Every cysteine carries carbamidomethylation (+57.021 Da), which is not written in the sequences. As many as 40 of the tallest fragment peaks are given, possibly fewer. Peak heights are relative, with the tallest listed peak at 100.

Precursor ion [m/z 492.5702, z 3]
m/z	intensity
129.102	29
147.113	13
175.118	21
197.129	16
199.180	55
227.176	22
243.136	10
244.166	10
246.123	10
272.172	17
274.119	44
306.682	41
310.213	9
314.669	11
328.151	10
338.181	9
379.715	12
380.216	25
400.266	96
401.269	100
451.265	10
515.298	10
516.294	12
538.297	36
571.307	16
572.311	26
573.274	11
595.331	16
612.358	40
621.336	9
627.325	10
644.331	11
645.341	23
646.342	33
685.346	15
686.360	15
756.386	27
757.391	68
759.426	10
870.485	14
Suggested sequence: KAM[+31.9898]LNNSM[+15.9949]SLYR
Est. probability: 40%
Peak annotations: 175.118 y1, 338.181 y2, 451.265 y3, 538.297 y4, 621.336 y5-CH4SO, 573.274 b5-NH3

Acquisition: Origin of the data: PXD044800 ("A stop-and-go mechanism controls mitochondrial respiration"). This sample is of Saccharomyces cerevisiae origin. Sample conditions: material: mitochondria. The digest was prepared with trypsin. Acquisition instrument: Orbitrap Exploris 480.